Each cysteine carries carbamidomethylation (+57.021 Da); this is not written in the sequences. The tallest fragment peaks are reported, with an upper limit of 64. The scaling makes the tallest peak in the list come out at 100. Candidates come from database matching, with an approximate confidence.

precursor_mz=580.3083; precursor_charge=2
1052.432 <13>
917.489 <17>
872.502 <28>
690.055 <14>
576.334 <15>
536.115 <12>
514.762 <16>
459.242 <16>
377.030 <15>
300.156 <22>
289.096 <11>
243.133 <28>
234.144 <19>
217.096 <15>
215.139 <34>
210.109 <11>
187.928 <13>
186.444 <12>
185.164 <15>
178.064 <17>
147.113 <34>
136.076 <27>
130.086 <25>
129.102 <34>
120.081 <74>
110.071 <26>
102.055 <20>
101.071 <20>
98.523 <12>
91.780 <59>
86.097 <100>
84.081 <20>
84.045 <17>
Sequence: LEGFHTQISK (prob. 99%)
PTMs: none; Molecular formula: C52H82N14O16; Bond coverage: 5 of 9; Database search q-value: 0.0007; Taxon: Mus musculus; Precursor neutral mass: 1158.602 Da; Order taken from the database: L1-E2, F4-H5, T6-I8
Identified fragments:
84.045	immonium E-H2O
84.081	immonium K-NH3
86.097	immonium L/I
101.071	immonium Q
102.055	immonium E
110.071	immonium H
120.081	immonium F
129.102	y1-H2O
130.086	y1-NH3
147.113	y1
215.139	a2
234.144	y2
243.133	b2
300.156	b3
459.242	y8 2+
514.762	y9-H2O 2+
576.334	y5
917.489	y8

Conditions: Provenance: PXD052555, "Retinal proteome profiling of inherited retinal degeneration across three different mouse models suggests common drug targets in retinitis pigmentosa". Species: Mus musculus. Sample conditions: material: retina; genotype: Pde6b rd10 homozygous; health: retinitis pigmentosa model; time: postnatal day 38; setting: dark rearing to postnatal day 28, then cyclic light rearing for 9 days; sex: female. The peptides come from proteins digested with trypsin. Fragmentation was carried out by HCD, with Q Exactive as the instrument.